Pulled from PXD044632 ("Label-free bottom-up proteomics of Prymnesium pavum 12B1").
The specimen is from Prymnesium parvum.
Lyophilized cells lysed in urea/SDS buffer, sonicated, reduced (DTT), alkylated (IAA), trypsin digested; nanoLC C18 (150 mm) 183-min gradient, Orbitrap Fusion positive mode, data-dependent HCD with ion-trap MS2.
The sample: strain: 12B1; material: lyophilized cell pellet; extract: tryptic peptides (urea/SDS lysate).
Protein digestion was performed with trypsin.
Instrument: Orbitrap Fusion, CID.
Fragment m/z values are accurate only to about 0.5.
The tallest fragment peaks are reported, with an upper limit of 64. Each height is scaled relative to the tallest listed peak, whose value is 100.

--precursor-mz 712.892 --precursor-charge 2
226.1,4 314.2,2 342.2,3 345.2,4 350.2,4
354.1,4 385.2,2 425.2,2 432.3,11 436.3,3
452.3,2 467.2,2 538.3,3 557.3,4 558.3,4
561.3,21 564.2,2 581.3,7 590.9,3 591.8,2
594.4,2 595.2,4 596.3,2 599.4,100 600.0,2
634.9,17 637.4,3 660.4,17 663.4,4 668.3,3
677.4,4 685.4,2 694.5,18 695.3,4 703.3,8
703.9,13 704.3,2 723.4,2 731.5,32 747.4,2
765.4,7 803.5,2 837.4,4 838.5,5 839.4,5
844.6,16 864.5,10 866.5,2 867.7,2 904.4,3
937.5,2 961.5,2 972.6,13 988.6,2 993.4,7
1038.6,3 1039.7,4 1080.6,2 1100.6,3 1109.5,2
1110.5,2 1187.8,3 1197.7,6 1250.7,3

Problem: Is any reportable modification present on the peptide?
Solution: No, none to report.

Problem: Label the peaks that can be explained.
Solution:
y3	345.2
y4	432.3
y5	561.3
y6	660.4
y7	731.5
y8	844.6
y9	972.6
y10	1100.6
y11	1197.7
y11^2	599.4
y12^2	634.9
y13^2	663.4
b6	581.3
b7	694.5
b8	765.4
b9	864.5
b10	993.4
b11	1080.6
b5-NH3	436.3
b6-NH3	564.2
b7-NH3	677.4
b8-H2O	747.4
prec-H2O^2	703.9
b7 13C	695.3

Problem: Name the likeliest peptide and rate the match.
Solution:
#1 VGAPQQLAVESGLR 0.99

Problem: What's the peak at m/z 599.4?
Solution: The ion at m/z 599.4 is y11^2, corresponding to the last 11 residues (PQQLAVESGLR), charge 2+.